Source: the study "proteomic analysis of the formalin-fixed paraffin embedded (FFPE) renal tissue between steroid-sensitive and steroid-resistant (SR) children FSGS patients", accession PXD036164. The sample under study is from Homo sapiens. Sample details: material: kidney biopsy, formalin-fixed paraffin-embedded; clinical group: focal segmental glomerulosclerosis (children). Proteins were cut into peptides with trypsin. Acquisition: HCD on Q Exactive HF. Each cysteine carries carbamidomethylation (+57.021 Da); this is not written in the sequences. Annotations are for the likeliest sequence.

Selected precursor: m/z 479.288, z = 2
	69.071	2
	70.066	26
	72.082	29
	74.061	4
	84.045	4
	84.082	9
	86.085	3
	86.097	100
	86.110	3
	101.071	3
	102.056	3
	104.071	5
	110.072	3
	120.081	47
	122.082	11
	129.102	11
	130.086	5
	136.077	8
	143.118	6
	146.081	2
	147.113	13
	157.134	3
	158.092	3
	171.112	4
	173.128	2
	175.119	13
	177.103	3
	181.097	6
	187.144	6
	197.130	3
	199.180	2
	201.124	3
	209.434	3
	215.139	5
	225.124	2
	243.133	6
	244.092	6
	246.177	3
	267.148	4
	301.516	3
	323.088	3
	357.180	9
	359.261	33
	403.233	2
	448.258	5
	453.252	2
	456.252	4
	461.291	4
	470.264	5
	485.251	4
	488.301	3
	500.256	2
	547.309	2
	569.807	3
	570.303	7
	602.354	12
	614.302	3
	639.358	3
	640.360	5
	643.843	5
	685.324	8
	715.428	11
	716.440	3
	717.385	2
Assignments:
147.113  y1 +K
246.177  y2 +V
359.261  y3 +L
488.301  y4 +E
602.354  y5 +N
715.428  y6 +I
243.133  b2 +[+27.9949]-TL
470.264  b4 +IN
129.102  y1-H2O
130.086  y1-NH3
225.124  b2-H2O
102.056  a1
215.139  a2
244.092  internal-NE
72.082  imm V
74.061  imm T
84.045  imm E-H2O
84.082  imm K-NH3
86.097  imm L/I
Peptide call: [+27.9949]-TLINELVK
Assignment confidence: 0.90
Could also be: none found
Theoretical neutral mass: 956.5542 Da | Matched intensity: 51% | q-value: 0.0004 | Protein match: Cytoplasmic dynein 1 heavy chain 1 (DYNC1H1, Q14204) | Residues: 4450-4457 | Taxon: Homo sapiens